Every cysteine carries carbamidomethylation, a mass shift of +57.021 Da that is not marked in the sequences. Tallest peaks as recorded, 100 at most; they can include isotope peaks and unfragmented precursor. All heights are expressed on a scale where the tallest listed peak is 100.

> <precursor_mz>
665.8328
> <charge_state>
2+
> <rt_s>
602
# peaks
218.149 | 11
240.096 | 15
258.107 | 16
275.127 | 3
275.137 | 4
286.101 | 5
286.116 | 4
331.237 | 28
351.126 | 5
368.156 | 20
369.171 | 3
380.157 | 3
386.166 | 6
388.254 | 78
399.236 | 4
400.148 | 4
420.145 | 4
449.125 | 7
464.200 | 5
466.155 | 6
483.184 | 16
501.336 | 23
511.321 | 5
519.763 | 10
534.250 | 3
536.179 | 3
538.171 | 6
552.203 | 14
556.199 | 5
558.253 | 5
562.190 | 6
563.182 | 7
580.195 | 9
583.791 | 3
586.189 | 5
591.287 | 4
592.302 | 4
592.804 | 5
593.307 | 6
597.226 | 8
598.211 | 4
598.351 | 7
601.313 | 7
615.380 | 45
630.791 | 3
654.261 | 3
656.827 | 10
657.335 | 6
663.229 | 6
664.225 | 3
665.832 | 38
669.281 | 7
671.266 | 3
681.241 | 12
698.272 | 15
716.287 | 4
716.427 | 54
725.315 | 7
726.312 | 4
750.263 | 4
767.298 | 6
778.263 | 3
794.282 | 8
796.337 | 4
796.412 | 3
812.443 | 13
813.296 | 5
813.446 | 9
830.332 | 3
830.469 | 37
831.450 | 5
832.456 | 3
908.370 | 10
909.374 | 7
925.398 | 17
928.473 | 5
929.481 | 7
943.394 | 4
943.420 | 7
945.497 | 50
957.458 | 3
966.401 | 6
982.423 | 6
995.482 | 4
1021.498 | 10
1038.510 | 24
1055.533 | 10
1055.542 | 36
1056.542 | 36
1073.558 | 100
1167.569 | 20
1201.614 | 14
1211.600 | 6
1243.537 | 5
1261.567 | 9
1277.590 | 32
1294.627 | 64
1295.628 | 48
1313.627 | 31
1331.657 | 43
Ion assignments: 218.149 -> y2 +AK; 331.237 -> y3 +L; 388.254 -> y4 +G; 501.336 -> y5 +I; 615.380 -> y6 +N; 716.427 -> y7 +T; 830.469 -> y8 +N; 945.497 -> y9 +D; 1073.558 -> y10 +Q; 1201.614 -> y11 +Q; 601.313 -> y11 2+; 258.107 -> b2 +EQ; 386.166 -> b3 +Q; 716.287 -> b6 +DNT; 830.332 -> b7 +N; 943.420 -> b8 +I; 598.351 -> y6-NH3; 928.473 -> y9-NH3; 1055.542 -> y10-H2O; 592.302 -> y11-H2O 2+; 592.804 -> y11-NH3 2+; 240.096 -> b2-H2O; 368.156 -> b3-H2O; 483.184 -> b4-H2O; 597.226 -> b5-H2O; 598.211 -> b5-NH3; 698.272 -> b6-H2O; 813.296 -> b7-NH3; 925.398 -> b8-H2O; 982.423 -> b9-H2O; 656.827 -> precursor-H2O 2+; 665.832 -> precursor 2+; 593.307 -> y11-NH3 2+ isotope; 657.335 -> precursor-H2O 2+ isotope; 1056.542 -> y10-H2O isotope
Best hit: EQQDNTNIGLAK
Est. probability: 99%
Formula: C54H91N17O22
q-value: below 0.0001
Protein match: Periplasmic acid trehalase ATH1 (ATH1, P48016)
Protein positions: 420-431
Protein's organism: Saccharomyces cerevisiae
Precursor neutral mass: 1329.651 Da
Residues whose order the peaks leave open: A11-K12

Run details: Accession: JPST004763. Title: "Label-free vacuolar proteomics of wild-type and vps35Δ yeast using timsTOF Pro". The specimen is from Saccharomyces cerevisiae. Experimental condition: strain: BY4741; material: isolated vacuoles; genotype: vps35 deletion; time: stationary phase. The peptides result from digestion with trypsin. Source instrument: timsTOF Pro.